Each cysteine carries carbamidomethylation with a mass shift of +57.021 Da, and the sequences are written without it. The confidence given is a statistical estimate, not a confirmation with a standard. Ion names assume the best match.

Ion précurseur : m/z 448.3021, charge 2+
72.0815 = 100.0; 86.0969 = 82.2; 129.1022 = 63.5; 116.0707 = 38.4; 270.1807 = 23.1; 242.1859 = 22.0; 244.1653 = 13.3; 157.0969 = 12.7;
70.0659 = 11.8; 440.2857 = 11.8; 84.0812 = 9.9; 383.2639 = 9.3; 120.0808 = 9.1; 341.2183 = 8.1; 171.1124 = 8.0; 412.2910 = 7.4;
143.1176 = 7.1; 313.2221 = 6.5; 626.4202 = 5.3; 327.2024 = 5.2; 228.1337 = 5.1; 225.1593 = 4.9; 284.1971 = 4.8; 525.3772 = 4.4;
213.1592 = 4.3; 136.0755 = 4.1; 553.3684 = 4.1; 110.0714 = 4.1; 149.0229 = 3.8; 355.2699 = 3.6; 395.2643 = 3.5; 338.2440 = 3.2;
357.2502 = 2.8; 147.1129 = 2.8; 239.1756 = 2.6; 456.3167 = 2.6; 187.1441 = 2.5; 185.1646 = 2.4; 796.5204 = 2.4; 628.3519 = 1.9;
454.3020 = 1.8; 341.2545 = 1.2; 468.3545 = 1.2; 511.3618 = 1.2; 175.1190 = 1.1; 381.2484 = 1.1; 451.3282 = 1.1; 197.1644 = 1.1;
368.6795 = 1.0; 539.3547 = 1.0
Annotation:
| m/z | ion |
|---|---|
| 116.0707 | y1+ |
| 244.1653 | y2+ |
| 357.2502 | y3+ |
| 456.3167 | y4+ |
| 626.4202 | y6+ |
| 796.5204 | y8+ |
| 157.0969 | b2+ |
| 270.1807 | b3+ |
| 327.2024 | b4+ |
| 440.2857 | b5+ |
| 539.3547 | b6+ |
| 129.1022 | a2+ |
| 242.1859 | a3+ |
| 412.2910 | a5+ |
| 511.3618 | a6+ |
| 143.1176 | int. GL-CO |
| 171.1124 | int. GL |
| 185.1646 | int. LV-CO |
| 213.1592 | int. LV |
| 228.1337 | int. GLG |
| 284.1971 | int. LGL |
| 341.2183 | int. GLGL |
| 341.2545 | int. VLK |
| 383.2639 | int. LGLV |
| 70.0659 | immonium P |
| 72.0815 | immonium V |
| 84.0812 | immonium K-NH3 |
| 86.0969 | immonium L/I |
Candidate: VGLGLVLKP, probability 99%
Calculated mass: 894.5902 Da; Error: -0.7 ppm; Intensity explained: 87%; Cleavages seen: 8 of 8; Stretches of unproven order: none

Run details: The sample under study is from Glycine max. Experimental condition: material: leaf; setting: growth chamber, vermiculite; time: 28 days after planting. Digestion of the proteins employed trypsin. Mass spectrometer: Q Exactive HF.